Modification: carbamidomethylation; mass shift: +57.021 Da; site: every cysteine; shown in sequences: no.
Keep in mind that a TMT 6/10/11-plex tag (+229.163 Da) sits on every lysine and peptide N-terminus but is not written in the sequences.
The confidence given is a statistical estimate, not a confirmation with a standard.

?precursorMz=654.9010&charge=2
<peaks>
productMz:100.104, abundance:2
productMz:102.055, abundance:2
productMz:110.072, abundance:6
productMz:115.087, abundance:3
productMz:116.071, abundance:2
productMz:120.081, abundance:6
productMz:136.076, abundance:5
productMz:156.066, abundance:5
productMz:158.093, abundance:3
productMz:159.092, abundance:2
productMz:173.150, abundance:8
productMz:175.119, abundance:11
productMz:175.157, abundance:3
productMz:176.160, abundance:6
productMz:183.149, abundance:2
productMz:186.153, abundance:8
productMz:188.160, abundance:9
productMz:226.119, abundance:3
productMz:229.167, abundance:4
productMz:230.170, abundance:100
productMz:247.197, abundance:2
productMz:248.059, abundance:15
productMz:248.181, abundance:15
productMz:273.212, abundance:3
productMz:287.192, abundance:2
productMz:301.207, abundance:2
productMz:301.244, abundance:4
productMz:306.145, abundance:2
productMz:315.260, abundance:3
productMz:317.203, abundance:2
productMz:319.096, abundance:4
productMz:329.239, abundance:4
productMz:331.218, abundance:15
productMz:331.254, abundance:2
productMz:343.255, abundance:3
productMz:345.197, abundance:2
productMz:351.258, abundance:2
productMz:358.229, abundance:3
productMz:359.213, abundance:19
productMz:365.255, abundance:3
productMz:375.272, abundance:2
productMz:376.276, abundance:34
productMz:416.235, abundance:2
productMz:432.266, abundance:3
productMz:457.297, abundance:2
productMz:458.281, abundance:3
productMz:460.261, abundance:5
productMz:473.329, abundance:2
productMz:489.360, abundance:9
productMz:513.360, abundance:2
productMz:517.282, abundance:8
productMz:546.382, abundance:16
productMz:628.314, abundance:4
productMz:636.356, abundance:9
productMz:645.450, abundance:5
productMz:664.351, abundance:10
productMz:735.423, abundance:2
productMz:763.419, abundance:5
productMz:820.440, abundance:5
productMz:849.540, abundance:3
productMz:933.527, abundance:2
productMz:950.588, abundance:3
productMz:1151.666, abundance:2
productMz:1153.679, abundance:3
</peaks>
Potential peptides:
1. ETGFVGLK (0.99)
Formula: C55[13C]8H103N11[15N]2O16; Cleavages seen: 7 of 7; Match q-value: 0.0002; Observed mass: 1307.787 Da; Order not shown by the fragments: none
Marked peaks: whole tag at 230.17, y1 at 376.28, b1 at 359.21, y3 at 546.38, a1 at 331.22, b4 at 664.35, a4 at 636.36, y2 at 489.36, b3 at 517.28, Imm-F at 120.08, b6 at 820.44, b2 at 460.26, b5 at 763.42, y4 at 645.45, y7 at 950.59, y6 at 849.54, a2 at 432.27, b7 at 933.53, a5 at 735.42, Imm-E at 102.06, TGF internal at 306.15

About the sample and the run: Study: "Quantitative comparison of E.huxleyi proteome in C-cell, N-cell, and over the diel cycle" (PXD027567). Taxon: Emiliania huxleyi. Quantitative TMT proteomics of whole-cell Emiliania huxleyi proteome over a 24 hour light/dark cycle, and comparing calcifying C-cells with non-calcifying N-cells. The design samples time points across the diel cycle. The proteins had been digested by trypsin. Which instrument and fragmentation? Q Exactive HF and HCD.